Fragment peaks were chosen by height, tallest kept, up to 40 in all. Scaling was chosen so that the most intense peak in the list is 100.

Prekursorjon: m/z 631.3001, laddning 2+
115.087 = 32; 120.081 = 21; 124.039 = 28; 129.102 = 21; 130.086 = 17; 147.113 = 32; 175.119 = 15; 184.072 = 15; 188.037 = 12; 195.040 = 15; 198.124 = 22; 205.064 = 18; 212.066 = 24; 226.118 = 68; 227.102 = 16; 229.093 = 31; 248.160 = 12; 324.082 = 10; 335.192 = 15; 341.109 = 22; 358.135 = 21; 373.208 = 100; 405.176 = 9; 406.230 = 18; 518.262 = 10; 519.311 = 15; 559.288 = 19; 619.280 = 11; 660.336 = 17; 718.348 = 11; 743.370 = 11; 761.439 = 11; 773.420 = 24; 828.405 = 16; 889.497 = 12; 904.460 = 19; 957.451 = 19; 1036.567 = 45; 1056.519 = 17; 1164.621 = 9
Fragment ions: {"147.113": "y1+ +K", "373.208": "y3+ +PE", "559.288": "y4+ +W", "660.336": "y5+ +T", "773.420": "y6+ +L", "904.460": "y7+ +M", "229.093": "b2+ +NN", "358.135": "b3+ +E", "129.102": "y1-H2O+", "130.086": "y1-NH3+", "212.066": "b2-NH3+", "341.109": "b3-NH3+"}
Potential peptides:
- NNEMLTWPEK (near certain, 99%)
Mods: none
Precursor mass error: +3.8 ppm
Stretches of unproven order: P8-E9

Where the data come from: The study asks how loss of mitochondrial tRNA and ribosomal protein genes has reshaped the mitochondrial translation machinery, by comparing proteomes of purified mitochondria, purified chloroplasts and total leaf tissue across flowering plants with different mitochondrial gene content. Two biological replicates were taken per species and sample type. This subset holds the Arabidopsis thaliana purified chloroplast replicates. The sample: organism: Arabidopsis thaliana; strain: Col-0; material: purified chloroplasts from rosette leaves; time: about 9 weeks after sowing; medium: potting mix, short day (10 h light); extract: PreOmics iST lysis, S-trap tryptic digest. The sample was digested using trypsin. The spectra come from Q Exactive HF, and fragmentation was by HCD.